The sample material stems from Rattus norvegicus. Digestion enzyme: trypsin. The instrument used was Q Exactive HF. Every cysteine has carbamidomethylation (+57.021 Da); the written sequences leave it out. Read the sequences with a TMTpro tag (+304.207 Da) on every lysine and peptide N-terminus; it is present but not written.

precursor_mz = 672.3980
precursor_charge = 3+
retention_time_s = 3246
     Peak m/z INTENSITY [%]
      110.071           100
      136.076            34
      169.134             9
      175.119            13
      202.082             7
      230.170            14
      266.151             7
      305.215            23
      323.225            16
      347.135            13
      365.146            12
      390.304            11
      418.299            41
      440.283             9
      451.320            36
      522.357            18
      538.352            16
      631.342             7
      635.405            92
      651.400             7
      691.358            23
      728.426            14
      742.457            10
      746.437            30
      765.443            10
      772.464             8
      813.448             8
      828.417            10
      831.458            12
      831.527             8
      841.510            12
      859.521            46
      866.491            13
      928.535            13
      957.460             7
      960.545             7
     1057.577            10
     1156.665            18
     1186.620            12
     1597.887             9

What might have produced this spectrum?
{"LPSGSLPVSTHPSK": 0.99}

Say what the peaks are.
110.07 = imm H | 305.22 = intact tag | 390.30 = a1 | 418.30 = b1 | 451.32 = y1 | 538.35 = y2 | 635.41 = y3 | 728.43 = b5-H2O | 746.44 = b5 | 772.46 = y4 | 831.53 = a6 | 841.51 = b6-H2O | 859.52 = b6 | 960.55 = y6 | 1156.67 = y8 | 1597.89 = y13

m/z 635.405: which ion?
The ion observed at m/z 635.405 is y3. It represents the last 3 residues (PSK), charge 1+.

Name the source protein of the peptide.
Protein piccolo (Pclo, Q9JKS6), residues 2322 to 2335.

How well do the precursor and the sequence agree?
The error is +0.7 ppm, given a calculated m/z of 672.3976.

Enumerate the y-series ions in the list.
y1, y2, y3, y4, y6, y8 and y13.